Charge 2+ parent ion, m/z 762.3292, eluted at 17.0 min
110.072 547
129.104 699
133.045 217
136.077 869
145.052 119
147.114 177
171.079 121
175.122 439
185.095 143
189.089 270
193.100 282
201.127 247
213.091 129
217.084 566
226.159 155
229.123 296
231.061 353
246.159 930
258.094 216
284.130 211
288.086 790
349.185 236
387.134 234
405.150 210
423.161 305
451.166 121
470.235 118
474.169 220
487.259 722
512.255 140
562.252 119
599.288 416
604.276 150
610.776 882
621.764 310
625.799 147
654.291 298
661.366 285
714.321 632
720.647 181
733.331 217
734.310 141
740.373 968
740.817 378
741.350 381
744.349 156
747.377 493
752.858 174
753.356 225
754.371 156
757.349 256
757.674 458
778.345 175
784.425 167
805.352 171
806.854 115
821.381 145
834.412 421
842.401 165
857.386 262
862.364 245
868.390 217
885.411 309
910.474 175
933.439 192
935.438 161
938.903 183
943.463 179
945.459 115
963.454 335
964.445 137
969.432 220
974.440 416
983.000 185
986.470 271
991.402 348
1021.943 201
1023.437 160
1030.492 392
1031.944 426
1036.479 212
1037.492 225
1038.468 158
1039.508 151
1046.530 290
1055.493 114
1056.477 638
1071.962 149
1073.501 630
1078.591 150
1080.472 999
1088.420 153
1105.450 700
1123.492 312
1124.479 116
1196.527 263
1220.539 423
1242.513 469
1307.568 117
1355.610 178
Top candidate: SESPC[Carbamidomethyl]ESPYPNEK
Reliability: very strong
PTMs: carbamidomethylation on C5
Formula: C63H94N16O26S
Backbone bonds with an ion: 8 of 12
Identified fragments: 610.776 y10 2+, 136.077 imm(Y), 487.259 y4, 129.104 y1-H2O, 217.084 b2, 747.377 y6, 1220.539 y10, 834.412 y7, 963.454 y8, 1123.492 y9, 654.291 y11 2+, 189.089 a2, 474.169 int. ESPC[Carbamidomethyl], 133.045 imm(C(cam)), 147.114 y1, 562.252 y9 2+, 470.235 y4-NH3, 1307.568 y11, 945.459 y8-H2O

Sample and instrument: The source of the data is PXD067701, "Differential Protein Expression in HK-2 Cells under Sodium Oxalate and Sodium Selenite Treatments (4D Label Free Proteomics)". Sampled organism(s): Homo sapiens. Conditions of this sample: strain: HK-2; material: cells. Digestion enzyme: trypsin. Spectra were acquired by HCD fragmentation; the instrument was Q Exactive.